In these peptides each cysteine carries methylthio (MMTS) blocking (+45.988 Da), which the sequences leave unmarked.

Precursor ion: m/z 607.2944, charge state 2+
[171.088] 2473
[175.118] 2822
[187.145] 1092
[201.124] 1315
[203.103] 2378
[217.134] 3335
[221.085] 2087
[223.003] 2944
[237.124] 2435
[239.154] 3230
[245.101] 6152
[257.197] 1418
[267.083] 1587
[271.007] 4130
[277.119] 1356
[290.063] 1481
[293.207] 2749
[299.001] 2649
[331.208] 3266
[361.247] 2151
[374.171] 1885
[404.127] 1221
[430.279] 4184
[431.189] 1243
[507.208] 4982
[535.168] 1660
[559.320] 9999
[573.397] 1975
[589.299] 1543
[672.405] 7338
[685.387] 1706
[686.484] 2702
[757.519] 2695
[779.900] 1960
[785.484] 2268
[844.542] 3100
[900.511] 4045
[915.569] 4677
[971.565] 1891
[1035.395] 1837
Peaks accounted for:
915.569  y9+
271.007  a2+
844.542  y8+
686.484  y6+
757.519  y7+
299.001  b2+
361.247  y3+
573.397  y5+
Assignment: CCASAIIVLTK
Confidence: firm
Modified residues: only the fixed ones | Molecular formula: C50H92N12O14S4 | Calculated monoisotopic mass: 1212.5739 Da | Bonds covered: 6 of 10 | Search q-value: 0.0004

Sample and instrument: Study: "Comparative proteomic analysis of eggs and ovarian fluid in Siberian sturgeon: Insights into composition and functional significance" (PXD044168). Sample: Acipenser baerii. Egg proteins extracted in urea/CHAPS lysis buffer; FASP digestion with TCEP/MMTS and trypsin; Evosep One 88 min gradient on C18 AQ column; Orbitrap Exploris 480 data-dependent acquisition, top 40, HCD NCE 30%. The digest was prepared with trypsin. Spectra from Orbitrap Exploris 480.